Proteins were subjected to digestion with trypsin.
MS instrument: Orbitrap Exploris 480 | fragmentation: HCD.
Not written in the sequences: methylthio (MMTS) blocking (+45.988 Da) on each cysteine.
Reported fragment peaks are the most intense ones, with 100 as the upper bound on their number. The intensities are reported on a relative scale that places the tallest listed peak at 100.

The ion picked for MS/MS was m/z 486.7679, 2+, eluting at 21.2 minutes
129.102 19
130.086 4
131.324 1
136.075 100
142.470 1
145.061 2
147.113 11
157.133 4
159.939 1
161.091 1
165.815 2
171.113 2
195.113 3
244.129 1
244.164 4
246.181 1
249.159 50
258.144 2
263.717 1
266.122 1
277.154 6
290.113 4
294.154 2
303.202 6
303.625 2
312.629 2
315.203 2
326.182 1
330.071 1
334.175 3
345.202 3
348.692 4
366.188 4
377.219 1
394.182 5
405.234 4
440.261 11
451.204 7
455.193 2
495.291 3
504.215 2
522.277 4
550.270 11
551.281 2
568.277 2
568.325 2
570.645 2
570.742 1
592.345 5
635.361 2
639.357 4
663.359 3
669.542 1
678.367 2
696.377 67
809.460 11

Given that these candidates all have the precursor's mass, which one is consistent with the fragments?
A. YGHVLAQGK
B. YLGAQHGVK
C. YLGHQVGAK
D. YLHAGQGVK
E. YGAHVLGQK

Pick B, YLGAQHGVK. Series b and y, matched ions: 3 for A, 12 for B, 8 for C, 8 for D and 3 for E.

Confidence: confident, 99%
Peak labels: y1-H2O (129.102), y1-NH3 (130.086), immonium Y (136.075), y1 (147.113), LG internal (171.113), y2 (246.181), a2 (249.159), QH internal (266.122), b2 (277.154), HGV internal (294.154), y3 (303.202), b3 (334.175), y7^2 (348.692), GAQH internal (394.182), y8^2 (405.234), y4 (440.261), y5 (568.325), y6 (639.357), y7 (696.377), y8 (809.460)